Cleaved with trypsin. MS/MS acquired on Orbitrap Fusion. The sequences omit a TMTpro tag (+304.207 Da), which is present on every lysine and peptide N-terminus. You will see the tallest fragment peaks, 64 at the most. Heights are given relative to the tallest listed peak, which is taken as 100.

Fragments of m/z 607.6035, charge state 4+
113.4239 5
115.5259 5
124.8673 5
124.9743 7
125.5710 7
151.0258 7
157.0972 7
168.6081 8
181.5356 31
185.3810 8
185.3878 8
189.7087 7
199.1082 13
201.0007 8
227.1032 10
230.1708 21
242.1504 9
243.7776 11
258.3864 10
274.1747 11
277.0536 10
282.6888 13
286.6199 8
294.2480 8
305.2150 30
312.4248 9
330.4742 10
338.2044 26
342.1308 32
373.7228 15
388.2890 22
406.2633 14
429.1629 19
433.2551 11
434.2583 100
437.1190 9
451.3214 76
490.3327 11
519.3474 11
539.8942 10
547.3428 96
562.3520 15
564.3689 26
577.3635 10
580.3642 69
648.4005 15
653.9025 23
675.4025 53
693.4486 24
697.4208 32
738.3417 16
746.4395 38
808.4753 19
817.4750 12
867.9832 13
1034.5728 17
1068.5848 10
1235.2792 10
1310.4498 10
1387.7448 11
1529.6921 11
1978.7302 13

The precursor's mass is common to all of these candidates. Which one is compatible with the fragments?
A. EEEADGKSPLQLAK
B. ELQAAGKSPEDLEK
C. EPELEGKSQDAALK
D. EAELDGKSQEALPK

Answer: B

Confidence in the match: very strong, 99%
Assigned peaks:
y1: 451.3214
y2: 580.3642
y3: 693.4486
y4: 808.4753
y6: 1034.5728
b1: 434.2583
b2: 547.3428
b3: 675.4025
b4: 746.4395
b5: 817.4750
b7++: 653.9025
b8++: 697.4208
b11++: 867.9832
y2-H2O: 562.3520
a1: 406.2633
a2: 519.3474
int(PE-CO): 199.1082
int(PE): 227.1032
int(LQ): 242.1504
int(PED): 342.1308
int(SPED): 429.1629
int(GK): 490.3327
int(GKS): 577.3635
int(AGKS): 648.4005
cleaved tag: 305.2150